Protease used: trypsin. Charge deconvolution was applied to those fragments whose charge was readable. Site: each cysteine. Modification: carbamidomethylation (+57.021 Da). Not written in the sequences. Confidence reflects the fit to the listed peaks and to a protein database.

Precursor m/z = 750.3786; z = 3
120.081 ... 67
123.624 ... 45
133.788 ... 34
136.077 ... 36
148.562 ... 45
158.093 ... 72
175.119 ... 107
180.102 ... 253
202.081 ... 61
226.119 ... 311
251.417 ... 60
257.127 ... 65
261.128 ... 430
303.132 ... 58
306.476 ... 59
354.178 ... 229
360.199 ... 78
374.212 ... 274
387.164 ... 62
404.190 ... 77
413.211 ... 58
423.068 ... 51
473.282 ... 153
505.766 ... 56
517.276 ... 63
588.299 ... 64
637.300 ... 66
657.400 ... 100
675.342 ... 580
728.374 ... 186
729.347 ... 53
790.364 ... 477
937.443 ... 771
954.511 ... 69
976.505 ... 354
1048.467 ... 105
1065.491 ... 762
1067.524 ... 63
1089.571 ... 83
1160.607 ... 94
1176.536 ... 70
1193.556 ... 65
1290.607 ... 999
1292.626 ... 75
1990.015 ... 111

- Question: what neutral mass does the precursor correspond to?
  Evaluating 3 × (m/z − 1.00728) gives 2248.114 Da.

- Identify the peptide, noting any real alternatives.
  IM[Oxidation]LVLASNTPQQFDSAINDR, almost certain, 99%

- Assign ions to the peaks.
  {"F immonium": 120.081, "y1-NH3": 158.093, "y1": 175.119, "int. SN": 202.081, "int. PQ": 226.119, "int. QQ": 257.127, "b2": 261.128, "int. SNT": 303.132, "int. PQQ": 354.178, "b3": 374.212, "y3-NH3": 387.164, "y3": 404.190, "b4": 473.282, "y4": 517.276, "y11-NH3++": 637.300, "b6": 657.400, "y6": 675.342, "y7": 790.364, "y8": 937.443, "y9-NH3": 1048.467, "y9": 1065.491, "y10-NH3": 1176.536, "y10": 1193.556, "y11": 1290.607}

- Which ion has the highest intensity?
  The peak at m/z 1290.607 comes from y11, that is, the last 11 residues (PQQFDSAINDR), charge 1+.

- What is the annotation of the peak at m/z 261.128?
  At m/z 261.128: b2, corresponding to the first 2 residues (IM), charge 1+.